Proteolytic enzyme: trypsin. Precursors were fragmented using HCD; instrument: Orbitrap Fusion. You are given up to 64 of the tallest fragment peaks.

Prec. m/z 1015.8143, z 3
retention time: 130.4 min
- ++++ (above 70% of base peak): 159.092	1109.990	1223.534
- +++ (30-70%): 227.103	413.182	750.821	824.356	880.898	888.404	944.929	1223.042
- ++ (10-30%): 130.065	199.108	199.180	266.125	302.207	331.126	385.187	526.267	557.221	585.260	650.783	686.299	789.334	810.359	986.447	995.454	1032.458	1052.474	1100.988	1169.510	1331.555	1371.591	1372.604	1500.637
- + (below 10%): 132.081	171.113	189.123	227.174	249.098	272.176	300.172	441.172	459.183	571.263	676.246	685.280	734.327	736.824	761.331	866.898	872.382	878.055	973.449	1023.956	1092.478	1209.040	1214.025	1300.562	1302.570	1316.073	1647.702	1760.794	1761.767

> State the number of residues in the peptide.
Length: 27 residues.

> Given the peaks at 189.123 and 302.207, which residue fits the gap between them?
Spacing 113.084 -> leucine or isoleucine (L/I), residue mass 113.084.

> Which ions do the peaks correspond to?
159.092 imm(W) | 171.113 y2-H2O | 189.123 y2 | 199.108 int PE-CO | 199.180 int LL-CO | 227.103 int PE | 227.174 int LL | 249.098 b2-NH3 | 266.125 b2 | 272.176 int WL-CO | 300.172 int WL | 302.207 y3 | 331.126 int TGGD | 413.182 int PEW | 526.267 int PEWL | 585.260 b10(2+) | 650.783 b11(2+) | 676.246 b5 | 686.299 b12(2+) | 750.821 b13(2+) | 789.334 b6 | 824.356 b14(2+) | 872.382 b15-NH3(2+) | 880.898 b15(2+) | 888.404 b7 | 944.929 b16(2+) | 986.447 b17-H2O(2+) | 995.454 b17(2+) | 1023.956 b18(2+) | 1032.458 b9 | 1052.474 b19(2+) | 1100.988 b20-H2O(2+) | 1109.990 b20(2+) | 1169.510 b10 | 1214.025 b22-H2O(2+) | 1223.042 b22(2+) | 1223.534 b22(2+) isotope | 1300.562 b11 | 1316.073 b23(2+) | 1371.591 b12 | 1372.604 b24(2+) | 1500.637 b13 | 1647.702 b14 | 1760.794 b15

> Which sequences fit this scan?
* HQC[+57.0215]SYLVGSHMAEFLQTGGDPEWLLGL, confident

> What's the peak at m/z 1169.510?
Peak m/z 1169.510 -> b10: the first 10 residues (HQCSYLVGSH), charge 1+.

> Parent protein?
Sestrin-2 (SESN2, P58004), residues 123 to 149.

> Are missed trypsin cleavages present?
No site was missed.